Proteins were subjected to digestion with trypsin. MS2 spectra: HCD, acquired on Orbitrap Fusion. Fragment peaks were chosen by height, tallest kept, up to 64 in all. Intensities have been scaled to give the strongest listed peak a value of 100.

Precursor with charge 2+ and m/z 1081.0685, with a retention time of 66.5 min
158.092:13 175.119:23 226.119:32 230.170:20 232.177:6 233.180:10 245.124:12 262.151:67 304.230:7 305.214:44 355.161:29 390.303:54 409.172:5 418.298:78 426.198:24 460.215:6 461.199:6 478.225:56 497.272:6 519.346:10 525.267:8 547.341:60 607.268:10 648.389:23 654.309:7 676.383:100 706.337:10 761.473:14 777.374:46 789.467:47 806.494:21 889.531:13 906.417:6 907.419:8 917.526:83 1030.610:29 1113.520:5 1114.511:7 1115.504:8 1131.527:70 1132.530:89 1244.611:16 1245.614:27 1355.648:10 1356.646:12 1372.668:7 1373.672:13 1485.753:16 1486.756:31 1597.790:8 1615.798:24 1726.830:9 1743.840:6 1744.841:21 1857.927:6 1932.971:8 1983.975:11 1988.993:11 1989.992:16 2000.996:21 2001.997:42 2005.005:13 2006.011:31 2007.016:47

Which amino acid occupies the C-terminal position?
Arginine, written R.

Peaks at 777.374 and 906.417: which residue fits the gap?
The residue mass of glutamate (E) is 129.043, which matches the gap of 129.043.

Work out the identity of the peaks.
175.119 -> y1 +R; 262.151 -> y2 +S; 478.225 -> y4 +SE; 607.268 -> y5 +E; 706.337 -> y6 +V; 777.374 -> y7 +A; 906.417 -> y8 +E; 1131.527 -> y10 +PQ; 1244.611 -> y11 +L; 1372.668 -> y12 +Q; 1485.753 -> y13 +L; 1743.840 -> y15 +EE; 418.298 -> b1 +[TMTpro]-L; 547.341 -> b2 +E; 676.383 -> b3 +E; 789.467 -> b4 +L; 917.526 -> b5 +Q; 1030.610 -> b6 +L; 158.092 -> y1-NH3; 245.124 -> y2-NH3; 460.215 -> y4-H2O; 461.199 -> y4-NH3; 1113.520 -> y10-H2O; 1355.648 -> y12-NH3; 390.303 -> a1; 519.346 -> a2; 648.389 -> a3; 761.473 -> a4; 889.531 -> a5; 226.119 -> int(PQ); 355.161 -> int(PQE); 426.198 -> int(PQEA); 525.267 -> int(PQEAV); 654.309 -> int(PQEAVE); 305.214 -> whole tag; 1132.530 -> y10 isotope; 1356.646 -> y12-NH3 isotope

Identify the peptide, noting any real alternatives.
1. [TMTpro]-LEELQLPQEAVESESR 99%

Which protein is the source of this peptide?
Brevican core protein (Bcan, P55068), residues 382 to 397.

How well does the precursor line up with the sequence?
Calculated m/z: 1081.0690; error: -0.5 ppm.

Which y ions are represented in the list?
y1, y2, y4, y5, y6, y7, y8, y10, y11, y12, y13 and y15.